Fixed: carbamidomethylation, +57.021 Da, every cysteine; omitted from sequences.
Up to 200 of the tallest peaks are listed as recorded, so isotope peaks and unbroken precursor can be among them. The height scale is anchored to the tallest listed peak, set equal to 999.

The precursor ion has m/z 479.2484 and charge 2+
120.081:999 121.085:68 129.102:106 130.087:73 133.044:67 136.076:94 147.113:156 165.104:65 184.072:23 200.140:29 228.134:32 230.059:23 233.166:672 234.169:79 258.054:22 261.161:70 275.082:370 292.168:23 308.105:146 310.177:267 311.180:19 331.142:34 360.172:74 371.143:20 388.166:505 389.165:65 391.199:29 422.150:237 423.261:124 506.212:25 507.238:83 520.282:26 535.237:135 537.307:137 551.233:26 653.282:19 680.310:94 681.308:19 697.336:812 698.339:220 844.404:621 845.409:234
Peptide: LFCNLYK
Confidence: 99%
PTMs: only the fixed ones
Formula: C45H68N10O11S
Theoretical neutral mass: 956.4790 Da
Error: +3.4 ppm
Explained intensity: 96%
From protein: Response regulator (BruAb1_1644, Q57BM0)
Species: Brucella abortus
Residues whose order the peaks leave open: none
Peak assignments:
120.081	F immonium
697.336	y5
233.166	a2
844.404	y6
388.166	internal CNL
275.082	internal CN
310.177	y2
422.150	internal FCN
845.409	y6+i
698.339	y5+i
147.113	y1
308.105	internal FC
537.307	y4
535.237	b4
423.261	y3
129.102	y1-H2O
680.310	y5-NH3
136.076	Y immonium
507.238	a4
234.169	a2+i
130.087	y1-NH3
261.161	b2
121.085	F immonium+i
133.044	C(cam) immonium
389.165	internal CNL+i
228.134	internal NL
200.140	internal NL-CO
391.199	internal NLY
551.233	internal CNLY
520.282	y4-NH3
292.168	y2-H2O
681.308	y5-NH3+i
311.180	y2+i

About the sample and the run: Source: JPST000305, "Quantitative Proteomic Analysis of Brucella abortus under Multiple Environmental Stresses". The origin of the sample is Brucella abortus. Sample conditions: strain: 104-M; material: cells. Peptides were generated by digestion with trypsin. Acquisition instrument: Q Exactive.